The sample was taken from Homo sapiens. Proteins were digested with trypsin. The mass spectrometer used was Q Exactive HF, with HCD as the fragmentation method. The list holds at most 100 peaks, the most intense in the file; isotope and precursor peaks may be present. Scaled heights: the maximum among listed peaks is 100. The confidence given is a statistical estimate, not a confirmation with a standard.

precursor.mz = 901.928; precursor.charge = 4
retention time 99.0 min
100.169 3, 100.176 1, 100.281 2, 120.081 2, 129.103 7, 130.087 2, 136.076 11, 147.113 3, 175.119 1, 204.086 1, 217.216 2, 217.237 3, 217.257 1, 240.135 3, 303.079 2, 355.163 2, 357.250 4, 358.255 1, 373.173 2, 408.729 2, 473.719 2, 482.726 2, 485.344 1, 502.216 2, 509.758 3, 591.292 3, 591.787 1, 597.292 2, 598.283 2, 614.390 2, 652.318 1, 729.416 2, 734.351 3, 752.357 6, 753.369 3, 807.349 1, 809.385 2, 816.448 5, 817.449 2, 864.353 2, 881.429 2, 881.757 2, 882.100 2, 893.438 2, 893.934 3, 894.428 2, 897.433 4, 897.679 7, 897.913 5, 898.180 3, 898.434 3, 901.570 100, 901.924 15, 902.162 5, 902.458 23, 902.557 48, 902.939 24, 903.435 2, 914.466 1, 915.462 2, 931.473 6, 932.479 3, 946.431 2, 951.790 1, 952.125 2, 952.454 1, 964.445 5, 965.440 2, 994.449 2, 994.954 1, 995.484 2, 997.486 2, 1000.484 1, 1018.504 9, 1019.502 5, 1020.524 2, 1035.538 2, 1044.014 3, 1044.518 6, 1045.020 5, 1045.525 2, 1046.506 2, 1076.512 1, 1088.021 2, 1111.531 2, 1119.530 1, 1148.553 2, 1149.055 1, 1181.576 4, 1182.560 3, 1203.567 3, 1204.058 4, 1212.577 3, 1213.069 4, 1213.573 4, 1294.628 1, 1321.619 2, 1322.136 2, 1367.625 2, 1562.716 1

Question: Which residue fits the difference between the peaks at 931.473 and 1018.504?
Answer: Gap: 87.031 | Match: serine (S) | Residue mass: 87.032

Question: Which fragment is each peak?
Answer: 147.113: y1 +K; 357.250: y3 +PL; 485.344: y4 +K; 614.390: y5 +E; 729.416: y6 +D; 816.448: y7 +S; 408.729: y7^2; 931.473: y8 +D; 1018.504: y9 +S; 509.758: y9^2; 1181.576: y10 +Y; 591.292: y10^2; 1367.625: y12 +GE; 994.449: y17^2; 1044.014: y18^2 +V; 951.790: y25^3; 997.486: y26^3 +H; 502.216: b4; 752.357: b6 +LH; 964.445: b8 +PD; 482.726: b8^2; 652.318: b11^2 +PEI; 995.484: b17^2; 1119.530: b19^2 +TF; 1212.577: b21^2 +GE; 129.103: y1-H2O; 130.087: y1-NH3; 914.466: y8-NH3; 1000.484: y9-H2O; 240.135: b2-H2O; 597.292: b5-H2O; 598.283: b5-NH3; 734.351: b6-H2O; 946.431: b8-H2O; 473.719: b8-H2O^2; 1203.567: b21-H2O^2; 897.433: precursor-H2O^4; 897.679: precursor-NH3^4; 901.924: precursor^4; 355.163: internal-KED-H2O; 373.173: internal-KED; 120.081: imm F; 136.076: imm Y; 358.255: y3 13C; 817.449: y7 13C; 932.479: y8 13C; 952.125: y25^3 13C; 952.454: y25^3 13C2; 965.440: b8 13C; 994.954: y17^2 13C; 1019.502: y9 13C; 1044.518: y18^2 13C; 1045.020: y18^2 13C2; 1045.525: y18^2 13C3; 1204.058: b21-H2O^2 13C; 1213.069: b21^2 13C; 1213.573: b21^2 13C2

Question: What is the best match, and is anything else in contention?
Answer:
#1 EKEDLHPDPEIQSVKDETFGEYSDSDEKPLK - 99%